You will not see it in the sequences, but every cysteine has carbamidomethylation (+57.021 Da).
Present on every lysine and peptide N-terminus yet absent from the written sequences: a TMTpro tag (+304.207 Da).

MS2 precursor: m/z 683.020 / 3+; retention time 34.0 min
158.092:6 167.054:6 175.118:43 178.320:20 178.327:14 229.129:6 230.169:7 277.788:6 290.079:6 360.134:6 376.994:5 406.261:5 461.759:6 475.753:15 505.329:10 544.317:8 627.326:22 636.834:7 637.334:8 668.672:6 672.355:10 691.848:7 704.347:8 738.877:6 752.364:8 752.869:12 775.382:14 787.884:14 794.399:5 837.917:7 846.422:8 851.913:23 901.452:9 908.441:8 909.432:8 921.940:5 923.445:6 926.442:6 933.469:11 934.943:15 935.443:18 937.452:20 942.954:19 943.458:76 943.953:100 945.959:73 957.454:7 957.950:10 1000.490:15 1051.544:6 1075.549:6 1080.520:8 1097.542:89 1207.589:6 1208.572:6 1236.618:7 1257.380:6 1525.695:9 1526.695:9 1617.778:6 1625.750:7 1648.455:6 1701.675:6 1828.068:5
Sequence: TVCERPGPAACAQVAR
P(correct): 99%
PTMs: only the fixed ones
Monoisotopic mass: 2046.0424 Da
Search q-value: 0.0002
Protein match: Ubiquitin carboxyl-terminal hydrolase 35 (USP35, Q9P2H5)
Order not shown by the fragments: none
Peaks accounted for:
158.092 6 y1-NH3
167.054 6 unassigned
175.118 43 y1
178.320 20 unassigned
178.327 14 unassigned
229.129 6 y2-NH3
230.169 7 unassigned
277.788 6 unassigned
290.079 6 int(CE)
360.134 6 int(CAQ)
376.994 5 unassigned
406.261 5 b1
461.759 6 unassigned
475.753 15 b5++
505.329 10 b2
544.317 8 y5
627.326 22 y12++
636.834 7 b9++
637.334 8 b9++ isotope
668.672 6 unassigned
672.355 10 b10++
691.848 7 y13++
704.347 8 y6
738.877 6 unassigned
752.364 8 b11++
752.869 12 b11++ isotope
775.382 14 y7
787.884 14 b12++
794.399 5 b4
837.917 7 unassigned
846.422 8 y8
851.913 23 b13++
901.452 9 b14++
908.441 8 unassigned
909.432 8 unassigned
921.940 5 unassigned
923.445 6 unassigned
926.442 6 y9-NH3
933.469 11 b5-NH3
934.943 15 unassigned
935.443 18 unassigned
937.452 20 unassigned
942.954 19 unassigned
943.458 76 y9
943.953 100 unassigned
945.959 73 unassigned
957.454 7 unassigned
957.950 10 unassigned
1000.490 15 y10
1051.544 6 unassigned
1075.549 6 unassigned
1080.520 8 y11-NH3
1097.542 89 y11
1207.589 6 unassigned
1208.572 6 unassigned
1236.618 7 y12-NH3
1257.380 6 unassigned
1525.695 9 y14-NH3
1526.695 9 y14-NH3 isotope
1617.778 6 unassigned
1625.750 7 unassigned
1648.455 6 unassigned
1701.675 6 unassigned
1828.068 5 unassigned

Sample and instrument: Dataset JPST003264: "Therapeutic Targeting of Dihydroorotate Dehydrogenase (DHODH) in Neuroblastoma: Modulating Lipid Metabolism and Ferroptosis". Sample source (organism): Homo sapiens. The study tests whether the multi-kinase inhibitor Regorafenib acts through DHODH inhibition in neuroblastoma. Proteomes of SK-N-BE(2)C cells treated with Regorafenib or DMSO were compared with DHODH shRNA knockdown and LacZ control cells, three biological replicates each. All samples were multiplexed in one TMTpro 18-plex set and fractionated. Recorded for this sample: strain: SK-N-BE(2)C; material: cells; medium: DMEM with 10% fetal bovine serum; mixed conditions: Regorafenib vs DMSO vehicle, DHODH shRNA knockdown vs LacZ control; fraction: fraction 7. Digestion of the proteins employed trypsin. Mass spectrometer Orbitrap Fusion Lumos, fragmentation HCD.